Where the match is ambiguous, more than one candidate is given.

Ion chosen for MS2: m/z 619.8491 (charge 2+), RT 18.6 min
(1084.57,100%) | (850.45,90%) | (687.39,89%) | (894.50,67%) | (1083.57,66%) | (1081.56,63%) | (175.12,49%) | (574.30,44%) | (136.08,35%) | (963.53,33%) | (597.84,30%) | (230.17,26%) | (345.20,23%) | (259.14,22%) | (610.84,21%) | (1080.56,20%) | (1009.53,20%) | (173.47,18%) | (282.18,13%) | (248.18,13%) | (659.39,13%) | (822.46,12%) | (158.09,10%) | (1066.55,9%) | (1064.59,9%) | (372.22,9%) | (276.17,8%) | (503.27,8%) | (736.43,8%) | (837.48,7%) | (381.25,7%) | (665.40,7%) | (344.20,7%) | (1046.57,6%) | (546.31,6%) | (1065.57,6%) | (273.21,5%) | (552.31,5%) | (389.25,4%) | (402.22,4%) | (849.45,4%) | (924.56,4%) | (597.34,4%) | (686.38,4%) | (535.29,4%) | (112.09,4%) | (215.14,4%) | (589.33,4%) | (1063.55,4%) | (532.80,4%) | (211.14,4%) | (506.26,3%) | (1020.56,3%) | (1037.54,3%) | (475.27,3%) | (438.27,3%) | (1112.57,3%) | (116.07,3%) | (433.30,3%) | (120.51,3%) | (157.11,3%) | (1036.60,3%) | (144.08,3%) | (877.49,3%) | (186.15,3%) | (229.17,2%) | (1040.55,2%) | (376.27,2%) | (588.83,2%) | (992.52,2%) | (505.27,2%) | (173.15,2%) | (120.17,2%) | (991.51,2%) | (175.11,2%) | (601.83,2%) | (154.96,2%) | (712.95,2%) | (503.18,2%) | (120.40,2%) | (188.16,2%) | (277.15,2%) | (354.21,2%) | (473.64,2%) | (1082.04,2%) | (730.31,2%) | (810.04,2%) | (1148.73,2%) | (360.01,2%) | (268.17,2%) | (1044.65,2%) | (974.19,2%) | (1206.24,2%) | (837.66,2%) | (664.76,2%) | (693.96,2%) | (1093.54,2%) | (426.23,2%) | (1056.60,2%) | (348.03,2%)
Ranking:
* (+229.16)-DGTALYLTR | 0.99
Calculated monoisotopic mass: 1237.6869 Da
Precursor mass error: -2.7 ppm
Share of listed intensity explained: 55%
Bond coverage: 8 of 8
Protein match: arginine--tRNA ligase (CTHT_0039930, G0S8Q1)
Neutral mass: 1237.684 Da
Order not fixed by the main ion series: none
Peaks accounted for:
112.09,immonium R-17
136.08,immonium Y
157.11,y1-18
158.09,y1-17
175.12,y1
215.14,internal-LT
230.17,whole tag
259.14,y2-17
276.17,y2
277.15,internal-LY
345.20,b1
372.22,y3-17
389.25,y3
402.22,b2
475.27,a3
503.27,b3
535.29,y4-17
546.31,a4
552.31,y4
574.30,b4
610.84,p-18(2+)
659.39,a5
665.40,y5
687.39,b5
736.43,y6
822.46,a6
837.48,y7
850.45,b6
894.50,y8
963.53,b7
1046.57,b8-18
1064.59,b8

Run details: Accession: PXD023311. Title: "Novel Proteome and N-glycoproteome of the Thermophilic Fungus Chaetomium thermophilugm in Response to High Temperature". Species: Thermochaetoides thermophila. Digestion protease: trypsin. The peptide ions were fragmented by HCD; the mass spectrometer was Q Exactive Plus.